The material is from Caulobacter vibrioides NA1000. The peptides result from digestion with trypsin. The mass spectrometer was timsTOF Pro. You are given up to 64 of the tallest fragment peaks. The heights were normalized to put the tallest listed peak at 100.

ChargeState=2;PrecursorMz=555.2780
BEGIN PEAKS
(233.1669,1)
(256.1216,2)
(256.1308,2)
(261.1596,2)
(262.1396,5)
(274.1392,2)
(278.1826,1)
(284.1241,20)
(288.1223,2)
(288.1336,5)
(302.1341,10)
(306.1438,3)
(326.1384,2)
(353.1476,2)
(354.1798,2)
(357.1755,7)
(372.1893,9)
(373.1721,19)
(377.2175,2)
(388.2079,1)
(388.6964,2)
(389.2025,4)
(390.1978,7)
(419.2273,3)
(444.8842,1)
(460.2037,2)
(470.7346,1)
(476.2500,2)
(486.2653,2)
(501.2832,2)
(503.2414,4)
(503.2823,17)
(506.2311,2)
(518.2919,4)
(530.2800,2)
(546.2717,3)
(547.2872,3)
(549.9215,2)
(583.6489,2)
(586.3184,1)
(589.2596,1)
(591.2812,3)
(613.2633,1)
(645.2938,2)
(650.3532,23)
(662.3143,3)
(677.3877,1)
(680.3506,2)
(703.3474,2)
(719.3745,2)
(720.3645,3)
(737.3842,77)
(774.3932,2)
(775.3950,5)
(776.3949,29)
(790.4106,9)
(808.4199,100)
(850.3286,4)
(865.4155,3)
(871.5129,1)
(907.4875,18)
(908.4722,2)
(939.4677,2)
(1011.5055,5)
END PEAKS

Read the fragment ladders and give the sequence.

Since the precursor at m/z 555.2780 has charge 2+, its neutral mass is 1108.541 Da.

The y series is read from the C-terminus and starts from water plus a proton (19.018):
y2 262.1396: +243.1218 = possibly D + K, or R + S
y3 390.1978: +128.0582 = Q
y4 503.2823: +113.0845 = L/I
y5 650.3532: +147.0709 = F
y6 737.3842: +87.0310 = S
y7 808.4199: +71.0357 = A
y8 907.4875: +99.0676 = V
The gap from the last y ion to the whole peptide (MH+) is 202.06, which corresponds to possibly A + M, or D + S

b ions, from the N-terminus, starting at a proton (1.007):
b? 302.1341: +301.1268 = an unread stretch
b? 373.1721: +71.0380 = A
b? 460.2037: +87.0316 = S

So far the sequence reads [202.06 Da]VASFLQ[243.1218 Da], with masses in place of the unread parts. Each L may be isoleucine.

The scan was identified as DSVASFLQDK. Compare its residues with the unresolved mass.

Gap 202.06 -> DS (202.059)
Gap 243.1218 -> DK (243.122)
Peptide mass: 1108.540 Da (calculated).

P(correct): 99%
Peak annotations: 233.1669 internal-FL-CO, 261.1596 internal-FL, 262.1396 y2, 274.1392 a3, 284.1241 b3-H2O, 288.1336 internal-ASF-H2O, 302.1341 b3, 306.1438 internal-ASF, 357.1755 internal-LQD, 372.1893 y3-H2O, 373.1721 b4, 390.1978 y3, 419.2273 internal-ASFL, 460.2037 b5, 476.2500 internal-SFLQ, 503.2823 y4, 546.2717 p-H2O++, 589.2596 b6-H2O, 650.3532 y5, 719.3745 y6-H2O, 737.3842 y6, 790.4106 y7-H2O, 808.4199 y7, 907.4875 y8